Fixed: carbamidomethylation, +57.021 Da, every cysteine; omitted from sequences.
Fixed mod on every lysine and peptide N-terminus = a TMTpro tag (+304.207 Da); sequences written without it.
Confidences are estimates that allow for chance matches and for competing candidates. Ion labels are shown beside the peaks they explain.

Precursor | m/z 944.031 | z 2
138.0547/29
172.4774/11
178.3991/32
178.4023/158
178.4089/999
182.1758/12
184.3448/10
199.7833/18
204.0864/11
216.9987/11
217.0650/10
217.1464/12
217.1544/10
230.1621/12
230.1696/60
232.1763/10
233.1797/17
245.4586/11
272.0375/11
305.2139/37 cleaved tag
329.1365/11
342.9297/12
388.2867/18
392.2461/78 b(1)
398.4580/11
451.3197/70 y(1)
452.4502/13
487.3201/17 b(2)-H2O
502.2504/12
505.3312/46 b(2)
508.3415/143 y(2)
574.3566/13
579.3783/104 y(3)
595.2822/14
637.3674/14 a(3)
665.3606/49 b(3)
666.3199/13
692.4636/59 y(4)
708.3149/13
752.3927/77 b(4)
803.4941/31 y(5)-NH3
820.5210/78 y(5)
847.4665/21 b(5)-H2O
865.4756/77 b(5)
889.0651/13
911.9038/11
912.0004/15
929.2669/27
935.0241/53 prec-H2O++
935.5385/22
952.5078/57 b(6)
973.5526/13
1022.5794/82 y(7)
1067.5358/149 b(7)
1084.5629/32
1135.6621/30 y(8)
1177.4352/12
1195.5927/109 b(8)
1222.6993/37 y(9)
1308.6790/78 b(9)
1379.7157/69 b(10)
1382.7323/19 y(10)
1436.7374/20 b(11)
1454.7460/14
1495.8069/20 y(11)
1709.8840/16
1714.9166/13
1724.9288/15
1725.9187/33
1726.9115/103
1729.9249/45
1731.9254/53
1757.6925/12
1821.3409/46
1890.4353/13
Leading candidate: SLCSLSDQLAGK - 99%
Modifications: only the fixed ones | Explained intensity: 44% | Organism: Homo sapiens | Order not fixed by the main ion series: none

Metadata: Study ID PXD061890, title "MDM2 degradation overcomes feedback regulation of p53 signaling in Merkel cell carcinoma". The sample was sourced from Homo sapiens. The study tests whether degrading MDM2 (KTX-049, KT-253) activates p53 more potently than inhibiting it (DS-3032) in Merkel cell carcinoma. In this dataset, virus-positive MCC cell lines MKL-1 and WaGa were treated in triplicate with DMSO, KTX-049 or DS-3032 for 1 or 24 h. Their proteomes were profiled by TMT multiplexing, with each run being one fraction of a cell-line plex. Enzymatic digestion was performed using trypsin. These are HCD spectra acquired on Orbitrap Fusion Lumos.